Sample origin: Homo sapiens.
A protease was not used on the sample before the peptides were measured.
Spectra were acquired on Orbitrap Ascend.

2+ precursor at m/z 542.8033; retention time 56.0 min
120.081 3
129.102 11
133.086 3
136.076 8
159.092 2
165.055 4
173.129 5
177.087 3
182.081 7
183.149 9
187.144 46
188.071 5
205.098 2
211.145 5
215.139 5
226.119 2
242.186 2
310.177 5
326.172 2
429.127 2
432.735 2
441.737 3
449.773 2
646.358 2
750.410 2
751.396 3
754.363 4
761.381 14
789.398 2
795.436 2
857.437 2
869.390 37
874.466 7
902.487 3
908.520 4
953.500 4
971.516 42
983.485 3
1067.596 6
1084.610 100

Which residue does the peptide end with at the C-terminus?
A, that is, alanine.

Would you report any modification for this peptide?
No, nothing to report.

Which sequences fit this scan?
LPIDLNNKSA
Chance of being right: 0.99
Lower-ranked matches: none found

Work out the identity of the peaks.
177.087 is y2, 183.149 is a2, 211.145 is b2, 326.172 is PID internal, 646.358 is y6, 761.381 is y7, 857.437 is y8-NH3, 874.466 is y8, 908.520 is b8, 953.500 is y9-H2O, 971.516 is y9

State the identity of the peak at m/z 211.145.
At m/z 211.145: b2, corresponding to the first 2 residues (LP), charge 1+.

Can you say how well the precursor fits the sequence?
-0.3 ppm, based on a calculated m/z of 542.8035.

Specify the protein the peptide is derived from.
Calcium-binding and coiled-coil domain-containing protein 2 (CALCOCO2, Q13137), residues 77 to 86.

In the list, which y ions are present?
y2, y6, y7, y8 and y9.